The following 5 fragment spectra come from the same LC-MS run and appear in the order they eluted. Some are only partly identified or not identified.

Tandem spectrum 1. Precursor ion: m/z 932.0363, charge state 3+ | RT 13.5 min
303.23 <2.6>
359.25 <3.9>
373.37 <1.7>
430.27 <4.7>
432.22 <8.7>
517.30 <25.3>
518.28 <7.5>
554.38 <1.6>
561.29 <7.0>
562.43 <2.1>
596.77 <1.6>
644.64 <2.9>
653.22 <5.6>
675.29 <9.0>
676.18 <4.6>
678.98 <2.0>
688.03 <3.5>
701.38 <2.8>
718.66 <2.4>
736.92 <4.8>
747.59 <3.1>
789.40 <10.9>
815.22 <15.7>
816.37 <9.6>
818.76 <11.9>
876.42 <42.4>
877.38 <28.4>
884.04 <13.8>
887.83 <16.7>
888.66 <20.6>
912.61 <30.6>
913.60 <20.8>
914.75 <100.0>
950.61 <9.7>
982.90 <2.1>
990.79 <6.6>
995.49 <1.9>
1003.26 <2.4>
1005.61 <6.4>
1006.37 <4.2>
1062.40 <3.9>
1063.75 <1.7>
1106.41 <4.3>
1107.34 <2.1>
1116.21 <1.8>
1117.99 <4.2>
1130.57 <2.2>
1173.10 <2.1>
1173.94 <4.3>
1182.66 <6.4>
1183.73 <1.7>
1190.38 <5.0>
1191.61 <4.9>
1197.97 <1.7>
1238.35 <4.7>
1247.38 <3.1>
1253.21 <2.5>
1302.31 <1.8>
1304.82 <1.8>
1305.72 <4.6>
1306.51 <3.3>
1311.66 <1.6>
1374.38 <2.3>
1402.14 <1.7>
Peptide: (+229.16)-EASPSNSC(+57.02)QDS(+79.97)TDTESNNEEQR (80%); or (+229.16)-EASPSNSC(+57.02)QDST(+79.97)DTESNNEEQR (10%)
The site of the modification is ambiguous.
Peak identities under the best match: 876.42 [y7], 877.38 [y7 iso1], 517.30 [b3], 789.40 [y6], 675.29 [y5], 432.22 [y3], 518.28 [b3 iso1], 561.29 [y4], 430.27 [b2], 676.18 [y5 iso1], 1305.72 [b10], 1106.41 [y9], 359.25 [b1], 1062.40 [b8], 688.03 [b11-H3PO4^2+], 701.38 [b5], 303.23 [y2], 1130.57 [y19-H2O^2+], 1107.34 [y9 iso1], 562.43 [y4 iso1], 1173.10 [b19-H2O^2+]

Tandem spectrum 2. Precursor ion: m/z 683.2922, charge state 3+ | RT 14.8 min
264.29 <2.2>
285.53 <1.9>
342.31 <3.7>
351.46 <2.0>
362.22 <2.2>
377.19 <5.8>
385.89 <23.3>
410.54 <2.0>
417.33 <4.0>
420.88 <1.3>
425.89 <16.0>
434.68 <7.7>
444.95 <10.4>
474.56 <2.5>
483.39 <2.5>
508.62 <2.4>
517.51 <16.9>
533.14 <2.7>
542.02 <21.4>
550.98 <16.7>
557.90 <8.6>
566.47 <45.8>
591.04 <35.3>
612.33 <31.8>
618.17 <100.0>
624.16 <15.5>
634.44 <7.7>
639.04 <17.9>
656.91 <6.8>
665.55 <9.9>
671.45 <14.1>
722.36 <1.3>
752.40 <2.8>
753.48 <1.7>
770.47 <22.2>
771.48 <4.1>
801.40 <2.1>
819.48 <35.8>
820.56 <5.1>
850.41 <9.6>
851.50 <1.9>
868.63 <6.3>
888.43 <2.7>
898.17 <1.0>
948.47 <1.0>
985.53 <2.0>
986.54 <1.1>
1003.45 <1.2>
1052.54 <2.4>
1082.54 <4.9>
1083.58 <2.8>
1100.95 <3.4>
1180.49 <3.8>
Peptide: (+229.16)-RNS(+79.97)NSPPS(+79.97)PSSMNQR (75%); or (+229.16)-RNSNS(+79.97)PPS(+79.97)PSSMNQR (15%); or (+229.16)-RNS(+79.97)NS(+79.97)PPSPSSMNQR (5%)
The site of the modification is ambiguous.
Peak identities under the best match: 566.47 [b8-H3PO4^2+], 819.48 [y7], 591.04 [y10^2+], 385.89 [b5-H3PO4^2+], 770.47 [b5-H3PO4], 542.02 [y10-H3PO4^2+ or y9^2+], 425.89 [b5-H2O^2+], 444.95 [y8-H3PO4^2+], 850.41 [b5-H2O], 634.44 [y11^2+], 868.63 [b5], 820.56 [y7 iso1], 1082.54 [y10-H3PO4], 771.48 [b5-H3PO4 iso1], 417.33 [y3], 1180.49 [y10], 342.31 [b4-H3PO4^2+], 801.40 [y7-H2O], 410.54 [y7^2+], 985.53 [y9-H3PO4], 851.50 [b5-H2O iso1], 722.36 [y6]

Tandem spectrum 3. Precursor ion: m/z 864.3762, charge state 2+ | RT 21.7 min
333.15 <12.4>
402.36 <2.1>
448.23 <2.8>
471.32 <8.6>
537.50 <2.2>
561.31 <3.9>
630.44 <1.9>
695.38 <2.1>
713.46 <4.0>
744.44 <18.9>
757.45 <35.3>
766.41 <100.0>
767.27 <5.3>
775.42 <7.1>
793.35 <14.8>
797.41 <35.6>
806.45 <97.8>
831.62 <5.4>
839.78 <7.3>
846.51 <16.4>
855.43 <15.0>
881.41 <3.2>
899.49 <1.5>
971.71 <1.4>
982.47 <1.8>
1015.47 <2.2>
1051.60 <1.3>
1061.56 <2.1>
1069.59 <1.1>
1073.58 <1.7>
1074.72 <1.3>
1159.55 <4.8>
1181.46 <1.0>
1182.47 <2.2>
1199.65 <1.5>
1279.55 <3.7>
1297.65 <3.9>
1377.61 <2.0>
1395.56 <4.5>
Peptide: (+229.16)-TAS(+79.97)GSSVTS(+79.97)LDGTR (50%); or (+229.16)-TAS(+79.97)GSSVT(+79.97)SLDGTR (15%); or (+229.16)-TAS(+79.97)GSS(+79.97)VTSLDGTR (10%)
The site of the modification is ambiguous.
Peak identities under the best match: 855.43 [precursor-H2O^2+], 333.15 [y3], 471.32 [b3-H3PO4], 1159.55 [y11], 1395.56 [b11], 713.46 [b5], 561.31 [y5], 1297.65 [b11-H3PO4], 881.41 [b7-H2O], 448.23 [y4], 1015.47 [y9], 1182.47 [b10-H3PO4], 402.36 [b2], 695.38 [b5-H2O], 1061.56 [y11-H3PO4], 1377.61 [b11-H2O], 630.44 [y6-H3PO4], 982.47 [b8-H2O], 899.49 [b7], 1069.59 [b9-H3PO4]

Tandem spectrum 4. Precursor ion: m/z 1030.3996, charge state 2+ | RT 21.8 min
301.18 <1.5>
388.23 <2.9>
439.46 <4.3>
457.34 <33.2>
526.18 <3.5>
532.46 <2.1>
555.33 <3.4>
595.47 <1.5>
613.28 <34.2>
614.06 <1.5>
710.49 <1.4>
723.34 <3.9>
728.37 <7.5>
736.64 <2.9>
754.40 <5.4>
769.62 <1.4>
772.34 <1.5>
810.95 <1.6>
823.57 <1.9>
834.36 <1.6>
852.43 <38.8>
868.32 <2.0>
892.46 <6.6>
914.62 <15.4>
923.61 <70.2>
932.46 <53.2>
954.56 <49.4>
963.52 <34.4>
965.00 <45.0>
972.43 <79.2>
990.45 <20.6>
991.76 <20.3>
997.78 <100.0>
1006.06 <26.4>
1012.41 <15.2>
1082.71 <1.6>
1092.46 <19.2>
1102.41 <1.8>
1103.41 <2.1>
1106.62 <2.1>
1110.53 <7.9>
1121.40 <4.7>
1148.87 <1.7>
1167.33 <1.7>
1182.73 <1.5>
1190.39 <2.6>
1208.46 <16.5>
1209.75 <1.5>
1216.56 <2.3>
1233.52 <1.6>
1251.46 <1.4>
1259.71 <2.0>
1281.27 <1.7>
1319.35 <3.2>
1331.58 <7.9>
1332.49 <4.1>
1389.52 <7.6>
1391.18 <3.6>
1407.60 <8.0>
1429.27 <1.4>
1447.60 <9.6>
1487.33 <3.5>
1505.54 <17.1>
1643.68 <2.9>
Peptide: (+229.16)-ASS(+79.97)PAESS(+79.97)PEDSGYMR (95%)
Intensity explained: 30%; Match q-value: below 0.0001
Peak identities: 954.56 [y8], 852.43 [b6], 613.28 [y5], 457.34 [b3-H3PO4], 1505.54 [y13], 1208.46 [y10], 1447.60 [b11], 1407.60 [y13-H3PO4], 1110.53 [y10-H3PO4], 728.37 [y6], 754.40 [b6-H3PO4], 1121.40 [y9], 723.34 [b5], 526.18 [y4], 555.33 [b3], 388.23 [b2], 1190.39 [y10-H2O], 1103.41 [y9-H2O], 1106.62 [b8], 834.36 [b6-H2O]

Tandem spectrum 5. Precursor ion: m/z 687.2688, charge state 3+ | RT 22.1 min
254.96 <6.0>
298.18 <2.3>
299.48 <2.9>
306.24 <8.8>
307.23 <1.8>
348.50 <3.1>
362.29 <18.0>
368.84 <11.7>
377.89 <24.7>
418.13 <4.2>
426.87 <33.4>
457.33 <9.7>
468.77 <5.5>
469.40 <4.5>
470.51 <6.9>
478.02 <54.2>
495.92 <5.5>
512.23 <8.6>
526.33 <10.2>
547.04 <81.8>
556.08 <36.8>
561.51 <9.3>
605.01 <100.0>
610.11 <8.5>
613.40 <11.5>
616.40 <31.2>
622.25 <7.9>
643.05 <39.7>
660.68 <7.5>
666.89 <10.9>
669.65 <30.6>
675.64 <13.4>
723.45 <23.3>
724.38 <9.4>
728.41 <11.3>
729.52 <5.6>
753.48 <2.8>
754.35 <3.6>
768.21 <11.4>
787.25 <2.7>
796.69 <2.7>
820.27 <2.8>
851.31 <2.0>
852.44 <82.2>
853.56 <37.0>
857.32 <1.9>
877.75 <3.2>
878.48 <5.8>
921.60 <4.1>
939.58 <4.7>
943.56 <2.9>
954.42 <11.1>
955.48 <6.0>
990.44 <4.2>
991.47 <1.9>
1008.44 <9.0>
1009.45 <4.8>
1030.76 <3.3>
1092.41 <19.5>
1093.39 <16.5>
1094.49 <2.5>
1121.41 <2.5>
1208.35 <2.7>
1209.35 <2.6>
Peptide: (+229.16)-ASS(+79.97)PAESS(+79.97)PEDSGYMR (75%); or (+229.16)-AS(+79.97)SPAESS(+79.97)PEDSGYMR (20%)
The site of the modification is ambiguous.
Peak identities under the best match: 605.01 [y10^2+], 852.44 [b6], 478.02 [y8^2+], 853.56 [b6 iso1], 556.08 [y10-H3PO4^2+], 426.87 [b6^2+], 669.65 [y11^2+], 377.89 [b6-H3PO4^2+], 723.45 [b5], 362.29 [b5^2+], 675.64 [b11-H3PO4^2+], 613.40 [y5], 768.21 [b12^2+], 728.41 [y6], 954.42 [y8], 666.89 [b10^2+], 526.33 [y4], 457.33 [b3-H3PO4], 561.51 [y9^2+], 1008.44 [b8-H3PO4], 306.24 [y2], 512.23 [y9-H3PO4^2+], 955.48 [y8 iso1], 729.52 [y6 iso1], 468.77 [y8-H2O^2+], 1009.45 [b8-H3PO4 iso1], 939.58 [b7], 469.40 [y3], 943.56 [b15^2+], 753.48 [y13^2+], 1121.41 [y9]

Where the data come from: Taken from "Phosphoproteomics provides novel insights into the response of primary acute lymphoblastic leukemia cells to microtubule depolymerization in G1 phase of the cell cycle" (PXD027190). The sample material stems from Homo sapiens. The study asks which protein expression and phosphorylation changes follow microtubule depolymerization by vincristine in G1-phase primary acute lymphoblastic leukemia cells. Elutriated G1 cells were treated with vehicle or vincristine for 12 h, with or without palbociclib pretreatment to block death induction, in biological triplicate and measured by TMT-multiplexed phosphoproteomics and total proteomics. Protease used: trypsin. MS/MS acquired on Orbitrap Fusion Lumos. Fragment m/z values are accurate only to about 0.5.